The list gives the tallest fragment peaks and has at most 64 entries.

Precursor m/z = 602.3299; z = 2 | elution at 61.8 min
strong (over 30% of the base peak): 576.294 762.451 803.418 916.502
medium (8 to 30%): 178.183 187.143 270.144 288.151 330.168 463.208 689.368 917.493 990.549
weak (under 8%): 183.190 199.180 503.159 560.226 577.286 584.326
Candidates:
* SSLLNLLC[Carbamidomethyl]QR, high, 99%
Chemical formula: C50H90N16O16S; Mass error: +0.9 ppm; Bonds covered: 5 of 9; Species: Drosophila melanogaster; Observed mass: 1202.645 Da
Annotation:
* 803.418 = y6
* 916.502 = y7
* 576.294 = y4
* 270.144 = b3-H2O
* 463.208 = y3
* 689.368 = y5
* 288.151 = b3

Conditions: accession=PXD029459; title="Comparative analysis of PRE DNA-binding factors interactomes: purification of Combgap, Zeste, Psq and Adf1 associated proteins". The sample derives from Drosophila melanogaster. Proteins were subjected to digestion with trypsin. What were the spectra measured on? Orbitrap Fusion Lumos.